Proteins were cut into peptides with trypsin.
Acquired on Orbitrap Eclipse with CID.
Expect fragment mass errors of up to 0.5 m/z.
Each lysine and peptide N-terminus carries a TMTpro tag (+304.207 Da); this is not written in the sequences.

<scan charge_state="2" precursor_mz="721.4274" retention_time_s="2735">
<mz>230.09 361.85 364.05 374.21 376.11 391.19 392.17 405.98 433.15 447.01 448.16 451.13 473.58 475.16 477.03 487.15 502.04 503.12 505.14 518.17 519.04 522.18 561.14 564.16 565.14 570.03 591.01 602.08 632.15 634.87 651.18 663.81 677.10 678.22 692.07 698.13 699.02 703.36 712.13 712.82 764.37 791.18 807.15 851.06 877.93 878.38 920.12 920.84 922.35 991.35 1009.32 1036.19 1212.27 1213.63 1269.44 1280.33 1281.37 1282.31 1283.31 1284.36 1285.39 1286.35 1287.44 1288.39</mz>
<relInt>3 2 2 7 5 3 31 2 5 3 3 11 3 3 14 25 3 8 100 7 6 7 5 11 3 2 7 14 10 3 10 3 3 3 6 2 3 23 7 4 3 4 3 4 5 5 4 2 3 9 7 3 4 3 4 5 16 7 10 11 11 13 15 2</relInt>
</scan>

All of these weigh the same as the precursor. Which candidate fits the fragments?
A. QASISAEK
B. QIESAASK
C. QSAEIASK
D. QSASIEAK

D = QSASIEAK. The matched b and y ions number 9 for A, 5 for B, 9 for C and 14 for D.

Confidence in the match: 0.99
Peak identities:
- 451.13: y1
- 522.18: y2
- 651.18: y3
- 764.37: y4
- 922.35: y6
- 1009.32: y7
- 505.14: y7^2
- 678.22: b4
- 791.18: b5
- 991.35: b7
- 502.04: b2-H2O
- 503.12: b2-NH3